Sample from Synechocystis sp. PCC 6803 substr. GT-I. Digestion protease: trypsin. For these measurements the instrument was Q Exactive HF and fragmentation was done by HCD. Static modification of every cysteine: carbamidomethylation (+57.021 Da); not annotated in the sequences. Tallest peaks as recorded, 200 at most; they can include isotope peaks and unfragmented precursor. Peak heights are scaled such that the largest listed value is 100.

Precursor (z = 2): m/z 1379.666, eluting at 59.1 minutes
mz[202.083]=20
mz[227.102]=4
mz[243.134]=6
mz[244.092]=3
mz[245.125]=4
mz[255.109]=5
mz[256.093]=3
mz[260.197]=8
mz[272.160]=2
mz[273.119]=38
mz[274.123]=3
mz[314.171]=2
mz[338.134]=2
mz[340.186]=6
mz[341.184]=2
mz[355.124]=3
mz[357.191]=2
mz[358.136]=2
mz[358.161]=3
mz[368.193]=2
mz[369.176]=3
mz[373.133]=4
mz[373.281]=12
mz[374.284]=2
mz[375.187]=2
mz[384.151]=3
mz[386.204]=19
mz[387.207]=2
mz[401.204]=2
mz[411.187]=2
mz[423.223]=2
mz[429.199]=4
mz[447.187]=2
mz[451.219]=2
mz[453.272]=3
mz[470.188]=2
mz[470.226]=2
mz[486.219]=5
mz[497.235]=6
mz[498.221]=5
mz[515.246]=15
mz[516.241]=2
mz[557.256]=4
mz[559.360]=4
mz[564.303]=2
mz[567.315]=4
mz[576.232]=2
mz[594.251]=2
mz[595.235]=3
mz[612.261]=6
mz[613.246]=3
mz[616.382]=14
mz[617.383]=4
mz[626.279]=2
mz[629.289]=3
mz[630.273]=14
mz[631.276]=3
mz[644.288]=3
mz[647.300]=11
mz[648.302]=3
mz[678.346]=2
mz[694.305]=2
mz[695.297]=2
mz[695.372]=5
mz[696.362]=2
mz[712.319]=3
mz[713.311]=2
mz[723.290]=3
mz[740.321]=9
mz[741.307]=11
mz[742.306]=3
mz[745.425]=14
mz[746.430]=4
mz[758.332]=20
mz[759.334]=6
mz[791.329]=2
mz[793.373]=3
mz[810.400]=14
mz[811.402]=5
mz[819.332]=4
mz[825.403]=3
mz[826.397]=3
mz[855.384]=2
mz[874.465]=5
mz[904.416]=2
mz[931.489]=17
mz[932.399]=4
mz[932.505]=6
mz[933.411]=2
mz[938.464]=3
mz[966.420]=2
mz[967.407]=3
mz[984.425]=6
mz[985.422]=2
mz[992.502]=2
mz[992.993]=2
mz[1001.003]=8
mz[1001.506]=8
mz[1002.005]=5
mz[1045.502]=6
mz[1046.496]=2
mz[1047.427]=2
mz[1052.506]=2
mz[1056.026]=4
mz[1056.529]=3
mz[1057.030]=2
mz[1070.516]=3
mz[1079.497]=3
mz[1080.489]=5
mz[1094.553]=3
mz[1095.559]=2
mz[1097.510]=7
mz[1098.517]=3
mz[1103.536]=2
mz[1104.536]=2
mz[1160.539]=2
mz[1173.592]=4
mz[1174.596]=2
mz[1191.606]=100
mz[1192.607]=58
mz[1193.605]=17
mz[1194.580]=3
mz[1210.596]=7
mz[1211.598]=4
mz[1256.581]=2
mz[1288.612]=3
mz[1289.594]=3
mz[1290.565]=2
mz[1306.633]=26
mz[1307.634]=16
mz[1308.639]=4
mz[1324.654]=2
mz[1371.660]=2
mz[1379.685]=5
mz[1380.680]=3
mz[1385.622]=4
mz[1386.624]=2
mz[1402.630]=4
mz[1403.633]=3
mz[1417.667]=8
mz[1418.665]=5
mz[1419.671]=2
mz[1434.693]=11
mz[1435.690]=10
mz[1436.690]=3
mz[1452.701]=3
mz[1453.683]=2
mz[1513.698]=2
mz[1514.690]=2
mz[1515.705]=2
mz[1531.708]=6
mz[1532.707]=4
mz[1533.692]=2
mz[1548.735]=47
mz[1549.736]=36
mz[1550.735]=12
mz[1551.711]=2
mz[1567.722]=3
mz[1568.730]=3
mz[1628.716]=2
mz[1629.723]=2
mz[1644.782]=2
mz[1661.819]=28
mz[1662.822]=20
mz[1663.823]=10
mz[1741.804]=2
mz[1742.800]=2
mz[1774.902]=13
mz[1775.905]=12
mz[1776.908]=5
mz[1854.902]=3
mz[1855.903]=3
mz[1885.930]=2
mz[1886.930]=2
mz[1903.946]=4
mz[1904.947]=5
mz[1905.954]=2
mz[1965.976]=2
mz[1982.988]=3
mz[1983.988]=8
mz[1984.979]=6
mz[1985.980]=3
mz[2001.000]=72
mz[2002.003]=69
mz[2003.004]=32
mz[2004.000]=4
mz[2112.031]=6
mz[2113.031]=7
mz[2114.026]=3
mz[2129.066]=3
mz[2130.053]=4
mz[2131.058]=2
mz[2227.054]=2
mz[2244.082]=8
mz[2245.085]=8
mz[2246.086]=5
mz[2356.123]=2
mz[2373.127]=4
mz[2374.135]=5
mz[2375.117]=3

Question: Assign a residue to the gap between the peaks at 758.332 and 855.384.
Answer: A gap of 97.052 fits proline (P), residue mass 97.053.

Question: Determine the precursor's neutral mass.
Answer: The m/z less the proton mass (1.00728), all multiplied by 2, is 2757.317 Da.

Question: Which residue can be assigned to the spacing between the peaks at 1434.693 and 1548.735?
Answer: The gap equals 114.042 and corresponds to asparagine (N), which has a residue mass of 114.043.

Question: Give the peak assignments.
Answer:
b2 202.08
internal-PE 227.10
internal-LE 243.13
internal-DQ 244.09
a3 245.13
b3-H2O 255.11
b3-NH3 256.09
y2 260.20
internal-SAL 272.16
b3 273.12
b3 isotope 274.12
internal-ALE 314.17
internal-PEL 340.19
internal-EDQ-H2O 355.12
internal-GWL 357.19
internal-NQD 358.14
internal-LED 358.16
b4-H2O 368.19
b4-NH3 369.18
internal-EDQ 373.13
y3 373.28
y3 isotope 374.28
b4 386.20
b4 isotope 387.21
internal-SALE 401.20
internal-ALED 429.20
internal-PYGE 447.19
internal-PELL 453.27
internal-EDQP 470.19
internal-LEDQ 486.22
b5-H2O 497.24
b5-NH3 498.22
b5 515.25
y4 559.36
internal-PELLN 567.32
internal-PYGEE 576.23
b6-H2O 612.26
b6-NH3 613.25
y5 616.38
y5 isotope 617.38
b6 630.27
b6 isotope 631.28
internal-PELLNQ 695.37
b7-H2O 740.32
b7-NH3 741.31
b7-NH3 isotope 742.31
y6 745.43
y6 isotope 746.43
b7 758.33
b7 isotope 759.33
b8 855.38
y7 874.47
y8 931.49
b9-H2O 966.42
b9-NH3 967.41
b9 984.43
b9 isotope 985.42
y17^2 1001.00
y17^2 isotope 1001.51
y17^2 2nd isotope 1002.01
y18-H2O^2 1056.03
y18-H2O^2 isotope 1056.53
y18-H2O^2 2nd isotope 1057.03
b10-H2O 1079.50
b10-NH3 1080.49
y9 1094.55
y9 isotope 1095.56
b10 1097.51
b10 isotope 1098.52
y10-H2O 1173.59
y10-H2O isotope 1174.60
y10 1191.61
y10 isotope 1192.61
y10 2nd isotope 1193.61
b11 1210.60
b11 isotope 1211.60
y11-H2O 1288.61
y11-NH3 1289.59
y11 1306.63
y11 isotope 1307.63
y11 2nd isotope 1308.64
y12-NH3 1417.67
y12-NH3 isotope 1418.67
y12-NH3 2nd isotope 1419.67
y12 1434.69
y12 isotope 1435.69
y12 2nd isotope 1436.69
b13 1452.70
y13-NH3 1531.71
y13-NH3 isotope 1532.71
y13 1548.74
y13 isotope 1549.74
y13 2nd isotope 1550.74
b14 1567.72
b14 isotope 1568.73
y14-NH3 1644.78
y14 1661.82
y14 isotope 1662.82
y14 2nd isotope 1663.82
y15 1774.90
y15 isotope 1775.91
y15 2nd isotope 1776.91
y16-H2O 1885.93
y16-H2O isotope 1886.93
y16 1903.95
y16 isotope 1904.95
y16 2nd isotope 1905.95
y17-H2O 1982.99
y17-NH3 1983.99
y17-NH3 isotope 1984.98
y17-NH3 2nd isotope 1985.98
y17 2001.00
y17 isotope 2002.00
y17 2nd isotope 2003.00
y17 3rd isotope 2004.00
y18-NH3 2112.03
y18-NH3 isotope 2113.03
y18-NH3 2nd isotope 2114.03
y18 2129.07
y18 isotope 2130.05
y18 2nd isotope 2131.06
y19-NH3 2227.05
y19 2244.08
y19 isotope 2245.09
y19 2nd isotope 2246.09
y20 2373.13
y20 isotope 2374.14

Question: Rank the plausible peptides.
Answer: NSALEDQPELLNQDPYGEEGWLIK, confident, 99%

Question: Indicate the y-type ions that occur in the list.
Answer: y2, y3, y4, y5, y6, y7, y8, y9, y10, y11, y12, y13, y14, y15, y16, y17, y18, y19 and y20.